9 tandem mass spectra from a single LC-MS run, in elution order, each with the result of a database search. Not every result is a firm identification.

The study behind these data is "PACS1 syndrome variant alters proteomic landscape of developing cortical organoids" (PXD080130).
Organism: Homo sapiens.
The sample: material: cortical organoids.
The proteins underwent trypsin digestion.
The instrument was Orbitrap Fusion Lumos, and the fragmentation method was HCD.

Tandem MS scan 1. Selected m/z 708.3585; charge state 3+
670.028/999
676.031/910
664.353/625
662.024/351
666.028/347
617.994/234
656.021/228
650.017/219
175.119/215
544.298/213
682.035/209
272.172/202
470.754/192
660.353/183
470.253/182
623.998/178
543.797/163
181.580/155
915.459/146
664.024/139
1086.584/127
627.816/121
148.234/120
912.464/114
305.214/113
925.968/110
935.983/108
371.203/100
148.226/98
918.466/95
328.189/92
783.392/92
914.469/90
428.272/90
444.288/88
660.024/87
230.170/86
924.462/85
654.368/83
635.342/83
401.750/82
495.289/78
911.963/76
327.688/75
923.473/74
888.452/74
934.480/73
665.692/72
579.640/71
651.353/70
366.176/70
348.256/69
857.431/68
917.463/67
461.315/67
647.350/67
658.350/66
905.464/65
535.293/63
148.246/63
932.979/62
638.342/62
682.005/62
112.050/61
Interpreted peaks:
- 175.119: y1
- 272.172: y2
- 305.214: intact tag
- 327.688: y5^2+
- 371.203: y6^2+
- 428.272: y3
- 461.315: b1
- 470.253: y8^2+
- 470.754: y8^2+ M+1
- 543.797: b8-H3PO4^2+
- 544.298: b8-H3PO4^2+ M+1
- 654.368: y5
- 1086.584: b8-H3PO4
Rank 1: (+304.21)-RPAEATSS(+79.97)PTSPERPR [moderate]

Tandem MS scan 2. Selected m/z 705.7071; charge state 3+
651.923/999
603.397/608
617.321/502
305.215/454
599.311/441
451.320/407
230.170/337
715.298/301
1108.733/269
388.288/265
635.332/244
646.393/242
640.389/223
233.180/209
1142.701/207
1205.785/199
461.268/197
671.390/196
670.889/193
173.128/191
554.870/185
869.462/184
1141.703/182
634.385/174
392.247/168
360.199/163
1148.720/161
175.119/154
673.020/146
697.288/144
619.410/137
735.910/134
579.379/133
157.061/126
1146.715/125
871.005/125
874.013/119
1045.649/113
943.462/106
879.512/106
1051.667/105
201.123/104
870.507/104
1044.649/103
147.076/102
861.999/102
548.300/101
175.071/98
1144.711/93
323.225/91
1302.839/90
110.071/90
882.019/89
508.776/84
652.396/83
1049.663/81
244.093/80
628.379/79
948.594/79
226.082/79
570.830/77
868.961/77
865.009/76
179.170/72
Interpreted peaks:
- 305.215: intact tag
- 392.247: b1
- 451.320: y1
- 461.268: b2-H3PO4
- 548.300: b3-H3PO4
- 554.870: y4^2+
- 579.379: y2
- 603.397: y5^2+
- 651.923: y6^2+
- 715.298: b4-H3PO4
- 1108.733: y4
- 1205.785: y5
- 1302.839: y6
Rank 1: (+304.21)-SS(+79.97)SS(+79.97)PPPK(+304.21)QK(+304.21) [moderate]; alternatively (+304.21)-SSS(+79.97)S(+79.97)PPPK(+304.21)QK(+304.21) [very weak]
Same sequence; the site is what is uncertain.

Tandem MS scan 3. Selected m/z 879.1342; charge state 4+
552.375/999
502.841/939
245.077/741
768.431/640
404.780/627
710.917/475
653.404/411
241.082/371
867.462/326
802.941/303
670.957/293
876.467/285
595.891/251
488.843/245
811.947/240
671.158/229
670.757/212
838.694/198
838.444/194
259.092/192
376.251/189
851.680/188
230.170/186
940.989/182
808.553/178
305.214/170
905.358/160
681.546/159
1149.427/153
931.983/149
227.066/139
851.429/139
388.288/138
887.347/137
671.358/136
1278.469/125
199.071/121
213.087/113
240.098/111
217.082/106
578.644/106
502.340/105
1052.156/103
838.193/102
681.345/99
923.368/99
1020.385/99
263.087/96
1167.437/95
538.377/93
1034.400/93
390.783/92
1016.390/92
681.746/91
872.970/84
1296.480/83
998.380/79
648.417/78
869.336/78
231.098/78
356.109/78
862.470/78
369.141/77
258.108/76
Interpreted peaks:
- 199.071: int SE-H2O
- 217.082: int SE
- 231.098: int EE-CO
- 240.098: int EQ-H2O
- 241.082: int EE-H2O
- 245.077: y2-H2O
- 258.108: int EQ
- 259.092: int EE
- 263.087: y2
- 305.214: intact tag
- 376.251: b1
- 404.780: b2^2+
- 502.841: b4^2+
- 552.375: b5^2+
- 595.891: b6^2+
- 653.404: b7^2+
- 710.917: b8^2+
- 768.431: b9^2+
- 802.941: b10-H3PO4^2+
- 808.553: b2
- 867.462: b11-H3PO4^2+
- 905.358: y9-H2O
- 923.368: y9
- 931.983: b12-H3PO4^2+
- 1020.385: y10-H2O
- 1149.427: y11-H2O
- 1167.437: y11
- 1278.469: y12-H2O
- 1296.480: y12
Rank 1: (+304.21)-AK(+304.21)PVVSDDDS(+79.97)EEEQEEDRSGSGSEED [very weak]; alternatively (+304.21)-AK(+304.21)PVVSDDDSEEEQEEDRSGS(+79.97)GSEED [very weak]; alternatively (+304.21)-AK(+304.21)PVVSDDDSEEEQEEDRSGSGS(+79.97)EED [very weak]; alternatively (+304.21)-AK(+304.21)PVVSDDDSEEEQEEDRS(+79.97)GSGSEED [very weak]
Same sequence; the site is what is uncertain.

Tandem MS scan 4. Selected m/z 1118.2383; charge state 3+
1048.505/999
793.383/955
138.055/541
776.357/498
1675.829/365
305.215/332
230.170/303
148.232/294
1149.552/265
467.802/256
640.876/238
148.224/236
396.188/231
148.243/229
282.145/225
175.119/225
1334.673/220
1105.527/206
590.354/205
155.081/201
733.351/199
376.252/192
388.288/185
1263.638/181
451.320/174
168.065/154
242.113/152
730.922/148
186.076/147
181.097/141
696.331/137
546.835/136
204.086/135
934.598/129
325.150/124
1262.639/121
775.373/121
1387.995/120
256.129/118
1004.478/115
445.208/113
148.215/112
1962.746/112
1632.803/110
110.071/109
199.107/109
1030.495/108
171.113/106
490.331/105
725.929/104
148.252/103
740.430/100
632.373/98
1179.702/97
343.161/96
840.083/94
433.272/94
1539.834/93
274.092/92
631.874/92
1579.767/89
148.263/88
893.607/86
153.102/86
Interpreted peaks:
- 155.081: int PG
- 171.113: int TP-CO
- 175.119: y1
- 181.097: int TP-H2O
- 199.107: int TP
- 242.113: int PGS
- 256.129: int TPG
- 282.145: int PPS
- 305.215: intact tag
- 343.161: int TPGS
- 376.252: b1
- 433.272: b2
- 445.208: int PPSY
- 467.802: b4-H3PO4^2+
- 490.331: int GK(+304.21)
- 546.835: b6-H3PO4^2+
- 590.354: b7-H3PO4^2+
- 640.876: b8-H3PO4^2+
- 696.331: y6
- 775.373: y7-H2O
- 776.357: y7-NH3
- 793.383: y7
- 934.598: b4-H3PO4
- 1030.495: y10-H2O
- 1048.505: y10
- 1149.552: y11
- 1179.702: b7-H3PO4
- 1262.639: y12
- 1263.638: y12 M+1
- 1675.829: y17
Rank 1: (+304.21)-AGK(+304.21)S(+79.97)GTSTPTTPGSTAITPGTPPSYSSR [strong]

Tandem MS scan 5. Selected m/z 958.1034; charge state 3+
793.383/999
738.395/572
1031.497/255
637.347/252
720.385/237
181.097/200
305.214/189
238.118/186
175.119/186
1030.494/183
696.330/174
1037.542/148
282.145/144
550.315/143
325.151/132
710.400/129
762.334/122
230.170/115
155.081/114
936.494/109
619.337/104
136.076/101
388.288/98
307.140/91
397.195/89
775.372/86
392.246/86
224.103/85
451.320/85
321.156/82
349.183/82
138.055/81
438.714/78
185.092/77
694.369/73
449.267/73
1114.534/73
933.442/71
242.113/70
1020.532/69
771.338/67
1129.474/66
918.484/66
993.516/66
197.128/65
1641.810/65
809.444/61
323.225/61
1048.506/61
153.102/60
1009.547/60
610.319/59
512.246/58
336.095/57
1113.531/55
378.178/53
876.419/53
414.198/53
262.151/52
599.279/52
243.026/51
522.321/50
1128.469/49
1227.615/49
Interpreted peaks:
- 136.076: imm. Y
- 155.081: int PG
- 175.119: y1
- 185.092: int PS
- 224.103: int PGS-H2O
- 242.113: int PGS
- 262.151: y2
- 282.145: int PPS
- 305.214: intact tag
- 336.095: int T(+79.97)PG
- 349.183: y3
- 392.246: b1
- 397.195: y7^2+
- 414.198: int PGSTA
- 438.714: y8-H3PO4^2+
- 449.267: b2
- 512.246: y4
- 522.321: a3
- 550.315: b3
- 599.279: y5
- 619.337: b4-H2O
- 637.347: b4
- 696.330: y6
- 710.400: a5
- 720.385: b5-H2O
- 738.395: b5
- 775.372: y7-H2O
- 793.383: y7
- 876.419: y8-H3PO4
- 918.484: b7-H2O
- 933.442: y9-H3PO4
- 936.494: b7
- 1009.547: a8
- 1030.494: y10-H3PO4
- 1037.542: b8
- 1128.469: y10
- 1129.474: y10 M+1
Rank 1: (+304.21)-SGTSTPTTPGSTAIT(+79.97)PGT(+79.97)PPSYSSR [moderate]; alternatively (+304.21)-SGTSTPTTPGS(+79.97)TAITPGT(+79.97)PPSYSSR [very weak]; alternatively (+304.21)-SGTSTPTTPGST(+79.97)AITPGT(+79.97)PPSYSSR [very weak]
Same sequence; the site is what is uncertain.

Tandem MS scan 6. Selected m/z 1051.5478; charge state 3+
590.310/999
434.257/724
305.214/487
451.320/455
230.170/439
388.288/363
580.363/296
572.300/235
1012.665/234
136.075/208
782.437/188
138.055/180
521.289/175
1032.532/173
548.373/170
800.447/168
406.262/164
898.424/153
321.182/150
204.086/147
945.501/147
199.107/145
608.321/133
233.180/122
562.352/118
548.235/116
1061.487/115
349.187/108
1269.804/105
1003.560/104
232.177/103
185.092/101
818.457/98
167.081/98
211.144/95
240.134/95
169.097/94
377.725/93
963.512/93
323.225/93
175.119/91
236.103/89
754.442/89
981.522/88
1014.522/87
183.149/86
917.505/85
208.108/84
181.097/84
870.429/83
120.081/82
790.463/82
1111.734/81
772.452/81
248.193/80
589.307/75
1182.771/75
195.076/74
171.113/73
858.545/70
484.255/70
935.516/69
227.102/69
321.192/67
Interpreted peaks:
- 120.081: imm. F
- 136.075: imm. Y
- 167.081: int SP-H2O
- 171.113: int AV
- 181.097: int PT-H2O
- 183.149: int PL-CO
- 185.092: int SP
- 199.107: int PT
- 211.144: int PL
- 305.214: intact tag
- 406.262: a1
- 434.257: b1
- 451.320: y1
- 521.289: b2
- 548.235: int PTFSD
- 562.352: y2-H2O
- 580.363: y2
- 590.310: b3-H2O
- 608.321: b3
- 790.463: a5
- 800.447: b5-H2O
- 818.457: b5
- 963.512: b6-H2O
- 981.522: b6
- 1012.665: y3
- 1111.734: y4
- 1182.771: y5
- 1269.804: y6
Rank 1: (+304.21)-ESSPLYS(+79.97)PTFSDSTSAVK(+304.21)EK(+304.21) [weak]; alternatively (+304.21)-ESS(+79.97)PLYSPTFSDSTSAVK(+304.21)EK(+304.21) [very weak]; alternatively (+304.21)-ESSPLYSPTFS(+79.97)DSTSAVK(+304.21)EK(+304.21) [very weak]; alternatively (+304.21)-ESSPLYSPTFSDS(+79.97)TSAVK(+304.21)EK(+304.21) [very weak]
Same sequence; the site is what is uncertain.

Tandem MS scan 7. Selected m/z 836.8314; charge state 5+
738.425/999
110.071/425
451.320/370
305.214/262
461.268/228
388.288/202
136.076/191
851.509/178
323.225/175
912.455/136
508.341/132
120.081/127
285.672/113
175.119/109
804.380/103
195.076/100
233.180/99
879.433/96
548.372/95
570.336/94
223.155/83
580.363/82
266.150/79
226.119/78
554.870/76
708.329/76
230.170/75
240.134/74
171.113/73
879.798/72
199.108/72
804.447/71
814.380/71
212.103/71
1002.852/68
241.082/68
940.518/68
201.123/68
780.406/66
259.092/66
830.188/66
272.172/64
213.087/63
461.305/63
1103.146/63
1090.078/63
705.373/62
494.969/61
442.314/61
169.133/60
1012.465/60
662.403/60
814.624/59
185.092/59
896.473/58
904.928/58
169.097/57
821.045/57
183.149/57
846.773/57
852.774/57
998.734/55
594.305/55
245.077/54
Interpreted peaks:
- 110.071: imm. H
- 175.119: y1
- 240.134: int APA
- 266.150: int PAP
- 285.672: y6^2+
- 305.214: intact tag
- 461.268: b2-H3PO4
- 570.336: y6
- 738.425: y8
- 851.509: y9
- 879.433: b5-H2O
- 940.518: b11-H3PO4^2+
- 1012.465: b6
Rank 1: (+304.21)-SS(+79.97)PQLDPLRK(+304.21)S(+79.97)PTMEQAVQTASAHLPAPAAVGR [weak]; alternatively (+304.21)-S(+79.97)SPQLDPLRK(+304.21)S(+79.97)PTMEQAVQTASAHLPAPAAVGR [very weak]
Same sequence; the site is what is uncertain.

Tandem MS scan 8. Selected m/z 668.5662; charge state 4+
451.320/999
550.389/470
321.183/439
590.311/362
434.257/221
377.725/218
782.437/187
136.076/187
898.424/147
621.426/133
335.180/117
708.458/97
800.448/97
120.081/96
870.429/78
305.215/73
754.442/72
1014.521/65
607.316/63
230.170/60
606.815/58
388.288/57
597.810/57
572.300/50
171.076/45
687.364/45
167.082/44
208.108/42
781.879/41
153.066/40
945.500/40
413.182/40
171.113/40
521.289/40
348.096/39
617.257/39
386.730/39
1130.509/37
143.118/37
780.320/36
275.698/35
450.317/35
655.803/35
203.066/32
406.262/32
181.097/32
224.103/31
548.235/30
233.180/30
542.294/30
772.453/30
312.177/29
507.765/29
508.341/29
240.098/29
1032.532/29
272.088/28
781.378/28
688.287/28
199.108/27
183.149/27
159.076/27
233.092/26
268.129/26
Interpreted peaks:
- 120.081: imm. F
- 136.076: imm. Y
- 143.118: int AV-CO
- 159.076: int SA
- 171.113: int AV
- 181.097: int PT-H2O
- 199.108: int PT
- 203.066: int SD
- 275.698: y2^2+
- 305.215: intact tag
- 406.262: a1
- 434.257: b1
- 451.320: y1
- 521.289: b2
- 548.235: int PTFSD
- 550.389: y2
- 590.311: b3-H3PO4
- 621.426: y3
- 687.364: b4-H3PO4
- 688.287: b3
- 708.458: y4
- 800.448: b5-H3PO4
- 870.429: a5
- 898.424: b5
- 1130.509: b7-H3PO4
Rank 1: (+304.21)-ESS(+79.97)PLYS(+79.97)PTFSDSTSAVK(+304.21) [moderate]

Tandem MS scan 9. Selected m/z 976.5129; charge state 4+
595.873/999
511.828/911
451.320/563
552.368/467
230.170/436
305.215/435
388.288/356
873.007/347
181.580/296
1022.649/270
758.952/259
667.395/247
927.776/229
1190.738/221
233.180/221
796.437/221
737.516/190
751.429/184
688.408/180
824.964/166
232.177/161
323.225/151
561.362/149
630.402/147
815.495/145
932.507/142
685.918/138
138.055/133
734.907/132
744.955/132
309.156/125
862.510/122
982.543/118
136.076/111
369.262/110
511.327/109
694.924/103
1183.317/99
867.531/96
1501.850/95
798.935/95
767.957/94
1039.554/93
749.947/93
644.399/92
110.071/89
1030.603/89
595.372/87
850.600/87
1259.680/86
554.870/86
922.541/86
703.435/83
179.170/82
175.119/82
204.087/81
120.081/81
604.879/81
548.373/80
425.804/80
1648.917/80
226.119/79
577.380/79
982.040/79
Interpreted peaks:
- 120.081: imm. F
- 305.215: intact tag
- 369.262: b1^2+
- 425.804: b2^2+
- 451.320: y1
- 511.828: b4^2+
- 552.368: y2
- 561.362: b5^2+
- 595.873: b6-H3PO4^2+
- 644.399: b7-H3PO4^2+
- 667.395: y3
- 688.408: y6^2+
- 694.924: b8-H3PO4^2+
- 734.907: b8-H2O^2+
- 737.516: b1
- 751.429: y8-H3PO4^2+
- 758.952: b9-H3PO4^2+
- 796.437: y4
- 798.935: b9-H2O^2+
- 815.495: b10-H3PO4^2+
- 824.964: y9-H3PO4^2+
- 850.600: b2
- 873.007: b11-H3PO4^2+
- 922.541: b12-H3PO4^2+
- 932.507: y11-H3PO4^2+
- 982.040: y12-H3PO4^2+
- 982.543: y12-H3PO4^2+ M+1
- 1022.649: b4
- 1039.554: y13-H3PO4^2+
- 1190.738: b6-H3PO4
- 1501.850: y8-H3PO4
- 1648.917: y9-H3PO4
Rank 1: (+304.21)-K(+304.21)LGDVS(+79.97)PTQIDVSQFGS(+79.97)FK(+304.21)EDTK(+304.21) [very strong]